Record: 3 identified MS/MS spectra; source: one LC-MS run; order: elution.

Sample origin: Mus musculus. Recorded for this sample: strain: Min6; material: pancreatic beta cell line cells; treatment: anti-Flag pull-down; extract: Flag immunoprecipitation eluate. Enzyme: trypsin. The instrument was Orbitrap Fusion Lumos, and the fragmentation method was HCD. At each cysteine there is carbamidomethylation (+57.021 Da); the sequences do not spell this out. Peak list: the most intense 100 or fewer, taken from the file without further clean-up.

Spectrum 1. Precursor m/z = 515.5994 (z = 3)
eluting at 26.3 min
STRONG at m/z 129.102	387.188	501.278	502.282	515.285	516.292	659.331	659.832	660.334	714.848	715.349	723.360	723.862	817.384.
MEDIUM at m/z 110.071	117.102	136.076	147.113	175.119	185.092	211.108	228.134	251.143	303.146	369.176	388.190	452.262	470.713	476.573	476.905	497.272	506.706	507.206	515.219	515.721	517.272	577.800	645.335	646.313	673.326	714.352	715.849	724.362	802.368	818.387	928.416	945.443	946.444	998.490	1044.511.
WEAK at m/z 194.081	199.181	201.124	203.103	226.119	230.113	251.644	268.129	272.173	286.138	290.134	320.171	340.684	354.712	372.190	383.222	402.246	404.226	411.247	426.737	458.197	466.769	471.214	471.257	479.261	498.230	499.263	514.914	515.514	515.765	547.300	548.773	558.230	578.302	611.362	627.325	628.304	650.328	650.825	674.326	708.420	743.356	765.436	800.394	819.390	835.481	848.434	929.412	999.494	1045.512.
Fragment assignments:
136.08 → immonium Y
175.12 → y(1)
211.11 → b(2)-NH3
226.12 → PQ internal
228.13 → b(2)
230.11 → QT internal
251.14 → y(4)++
251.64 → y(4)++ isotope
268.13 → VEG-H2O internal
286.14 → VEG internal
320.17 → YR internal
404.23 → y(3)
501.28 → y(4)
502.28 → y(4) isotope
516.29 → YRPV internal
547.30 → b(4)
577.80 → y(10)++
578.30 → y(10)++ isotope
627.33 → b(5)-NH3
650.33 → y(11)-H2O++
650.83 → y(11)-H2O++ isotope
659.33 → y(11)++
659.83 → y(11)++ isotope
660.33 → y(11)++ 2nd isotope
673.33 → y(6)
674.33 → y(6) isotope
714.35 → y(12)-H2O++
714.85 → y(12)-NH3++
715.35 → y(12)-NH3++ isotope
715.85 → y(12)-NH3++ 2nd isotope
723.36 → y(12)++
723.86 → y(12)++ isotope
724.36 → y(12)++ 2nd isotope
802.37 → y(7)
998.49 → y(9)
999.49 → y(9) isotope
1044.51 → b(9)
1045.51 → b(9) isotope
Suggested sequence: VQYRPVEGDPQTR 0.99
Theoretical neutral mass: 1543.7743 Da
Error: +1.3 ppm
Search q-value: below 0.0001
From protein: Single Ig IL-1-related receptor (Sigirr, Q9JLZ8)
Likely co-fragmented peptide: HEYQANGPEDLNR (3+), giving y(3) 402.25, y(4) 517.27, b(4) 558.23, y(5) 646.31, y(7) 800.39

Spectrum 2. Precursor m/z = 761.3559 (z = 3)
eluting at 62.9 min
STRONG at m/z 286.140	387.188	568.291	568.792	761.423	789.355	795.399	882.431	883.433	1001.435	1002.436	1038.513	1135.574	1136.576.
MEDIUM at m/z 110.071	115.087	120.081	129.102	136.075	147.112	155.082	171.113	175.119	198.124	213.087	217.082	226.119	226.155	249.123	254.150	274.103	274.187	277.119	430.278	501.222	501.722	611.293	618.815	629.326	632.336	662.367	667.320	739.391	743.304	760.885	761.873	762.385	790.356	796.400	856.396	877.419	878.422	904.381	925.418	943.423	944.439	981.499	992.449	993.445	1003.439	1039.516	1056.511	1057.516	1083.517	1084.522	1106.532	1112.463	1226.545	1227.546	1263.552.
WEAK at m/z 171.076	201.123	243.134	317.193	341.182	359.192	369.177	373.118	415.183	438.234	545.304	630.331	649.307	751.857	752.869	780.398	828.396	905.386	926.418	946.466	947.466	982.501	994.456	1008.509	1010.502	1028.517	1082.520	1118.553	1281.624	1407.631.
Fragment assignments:
110.07 → immonium H
120.08 → immonium F
175.12 → y(1)
198.12 → PQ-CO internal
201.12 → IS internal
213.09 → PD internal
226.12 → PQ internal
249.12 → a(2)
274.10 → EGS internal
274.19 → y(2)
277.12 → b(2)
373.12 → PDC internal
501.22 → y(8)++
501.72 → y(8)++ isotope
629.33 → y(5)
630.33 → y(5) isotope
743.30 → b(7)
789.36 → y(6)
790.36 → y(6) isotope
828.40 → a(8)
856.40 → b(8)
904.38 → y(7)
905.39 → y(7) isotope
925.42 → b(9)-H2O
926.42 → b(9)-H2O isotope
943.42 → b(9)
1001.44 → y(8)
1002.44 → y(8) isotope
1003.44 → y(8) 2nd isotope
1028.52 → a(10)
1056.51 → b(10)
1057.52 → b(10) isotope
1112.46 → y(9)-NH3
1226.55 → y(10)
1227.55 → y(10) isotope
1281.62 → b(12)
Suggested sequence: FEGSQGHISIPQPDCPEEVR 0.99
Theoretical neutral mass: 2281.0433 Da
Error: +1.1 ppm
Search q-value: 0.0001
From protein: RNA polymerase II elongation factor ELL (Ell, O08856)

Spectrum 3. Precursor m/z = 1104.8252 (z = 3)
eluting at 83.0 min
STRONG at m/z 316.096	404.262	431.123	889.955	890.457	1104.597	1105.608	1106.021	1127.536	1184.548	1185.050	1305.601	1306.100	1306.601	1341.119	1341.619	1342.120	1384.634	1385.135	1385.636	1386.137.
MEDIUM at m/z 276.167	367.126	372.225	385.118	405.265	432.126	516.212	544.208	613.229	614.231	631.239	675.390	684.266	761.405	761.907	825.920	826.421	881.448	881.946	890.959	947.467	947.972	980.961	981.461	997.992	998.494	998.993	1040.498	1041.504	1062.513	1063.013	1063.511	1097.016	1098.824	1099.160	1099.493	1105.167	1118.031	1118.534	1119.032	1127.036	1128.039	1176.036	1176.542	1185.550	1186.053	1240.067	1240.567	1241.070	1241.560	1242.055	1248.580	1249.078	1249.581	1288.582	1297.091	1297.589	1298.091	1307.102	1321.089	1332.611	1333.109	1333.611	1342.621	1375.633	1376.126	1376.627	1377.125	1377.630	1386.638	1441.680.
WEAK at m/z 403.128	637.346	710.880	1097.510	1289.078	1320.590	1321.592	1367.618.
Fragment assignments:
404.26 → y(3)
405.27 → y(3) isotope
637.35 → y(10)++
675.39 → y(5)
710.88 → y(11)++
761.41 → y(12)++
761.91 → y(12)++ isotope
825.92 → y(13)++
826.42 → y(13)++ isotope
881.45 → y(14)-NH3++
881.95 → y(14)-NH3++ isotope
889.96 → y(14)++
890.46 → y(14)++ isotope
890.96 → y(14)++ 2nd isotope
947.47 → y(15)++
947.97 → y(15)++ isotope
997.99 → y(16)++
998.49 → y(16)++ isotope
998.99 → y(16)++ 2nd isotope
1062.51 → y(17)++
1063.01 → y(17)++ isotope
1063.51 → y(17)++ 2nd isotope
1098.82 → p-H2O+++
1099.16 → p-H2O+++ isotope
1099.49 → p-H2O+++ 2nd isotope
1118.03 → y(18)-H2O++
1118.53 → y(18)-H2O++ isotope
1119.03 → y(18)-H2O++ 2nd isotope
1127.04 → y(18)++
1127.54 → y(18)++ isotope
1128.04 → y(18)++ 2nd isotope
1176.04 → y(19)-NH3++
1176.54 → y(19)-NH3++ isotope
1184.55 → y(19)++
1185.05 → y(19)++ isotope
1185.55 → y(19)++ 2nd isotope
1186.05 → y(19)++ 3rd isotope
1240.07 → y(20)-NH3++
1240.57 → y(20)-NH3++ isotope
1241.07 → y(20)-NH3++ 2nd isotope
1248.58 → y(20)++
1249.08 → y(20)++ isotope
1249.58 → y(20)++ 2nd isotope
1297.09 → y(21)-NH3++
1297.59 → y(21)-NH3++ isotope
1298.09 → y(21)-NH3++ 2nd isotope
1305.60 → y(21)++
1306.10 → y(21)++ isotope
1306.60 → y(21)++ 2nd isotope
1307.10 → y(21)++ 3rd isotope
1332.61 → y(22)-NH3++
1333.11 → y(22)-NH3++ isotope
1333.61 → y(22)-NH3++ 2nd isotope
1341.12 → y(22)++
1341.62 → y(22)++ isotope
1342.12 → y(22)++ 2nd isotope
1342.62 → y(22)++ 3rd isotope
1375.63 → y(23)-H2O++
1376.13 → y(23)-NH3++
1376.63 → y(23)-NH3++ isotope
1377.13 → y(23)-NH3++ 2nd isotope
1377.63 → y(23)-NH3++ 3rd isotope
1384.63 → y(23)++
1385.14 → y(23)++ isotope
1385.64 → y(23)++ 2nd isotope
1386.14 → y(23)++ 3rd isotope
Suggested sequence: QGMDLSANQDEETDQETFQLEIDRDTRK 0.90
Theoretical neutral mass: 3311.4848 Da
Error: -9.4 ppm
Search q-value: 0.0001
From protein: Fascin (Fscn1, Q61553)